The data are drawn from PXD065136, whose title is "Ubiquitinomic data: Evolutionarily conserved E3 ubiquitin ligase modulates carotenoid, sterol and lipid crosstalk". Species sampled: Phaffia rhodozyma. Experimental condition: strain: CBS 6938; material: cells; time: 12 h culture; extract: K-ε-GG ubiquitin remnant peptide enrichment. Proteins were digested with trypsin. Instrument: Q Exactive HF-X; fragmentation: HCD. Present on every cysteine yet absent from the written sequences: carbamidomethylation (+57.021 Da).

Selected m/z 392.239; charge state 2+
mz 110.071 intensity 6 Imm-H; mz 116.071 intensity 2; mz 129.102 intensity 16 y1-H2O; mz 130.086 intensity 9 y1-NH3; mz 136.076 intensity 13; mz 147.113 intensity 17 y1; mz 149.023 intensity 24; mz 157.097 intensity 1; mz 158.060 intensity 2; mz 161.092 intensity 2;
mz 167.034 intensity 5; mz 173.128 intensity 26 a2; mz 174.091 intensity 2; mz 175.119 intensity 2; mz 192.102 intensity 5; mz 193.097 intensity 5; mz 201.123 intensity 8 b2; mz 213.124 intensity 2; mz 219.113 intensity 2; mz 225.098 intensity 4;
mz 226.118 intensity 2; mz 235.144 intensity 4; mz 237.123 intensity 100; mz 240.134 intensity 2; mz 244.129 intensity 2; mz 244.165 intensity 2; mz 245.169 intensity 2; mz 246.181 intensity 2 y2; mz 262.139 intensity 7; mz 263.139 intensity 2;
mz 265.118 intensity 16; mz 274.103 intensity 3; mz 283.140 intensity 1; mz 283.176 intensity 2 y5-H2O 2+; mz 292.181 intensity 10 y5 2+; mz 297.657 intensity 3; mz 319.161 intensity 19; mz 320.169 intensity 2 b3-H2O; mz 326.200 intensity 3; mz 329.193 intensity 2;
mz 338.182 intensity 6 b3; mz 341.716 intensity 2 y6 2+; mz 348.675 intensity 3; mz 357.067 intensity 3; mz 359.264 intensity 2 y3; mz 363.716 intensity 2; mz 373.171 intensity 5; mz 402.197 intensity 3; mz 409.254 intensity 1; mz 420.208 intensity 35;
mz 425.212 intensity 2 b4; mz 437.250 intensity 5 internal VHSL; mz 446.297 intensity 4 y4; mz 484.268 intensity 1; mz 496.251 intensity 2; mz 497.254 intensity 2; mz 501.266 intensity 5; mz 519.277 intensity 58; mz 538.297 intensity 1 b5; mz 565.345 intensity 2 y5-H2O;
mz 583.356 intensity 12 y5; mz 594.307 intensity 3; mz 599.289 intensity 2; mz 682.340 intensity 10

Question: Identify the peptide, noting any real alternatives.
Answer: TVHSLVK (firm, 99%)
Probably co-isolated: TYVTGDK (2+), giving 262.139 -> y2; 265.118 -> b2; 319.161 -> y3; 420.208 -> y4; 519.277 -> y5; 682.340 -> y6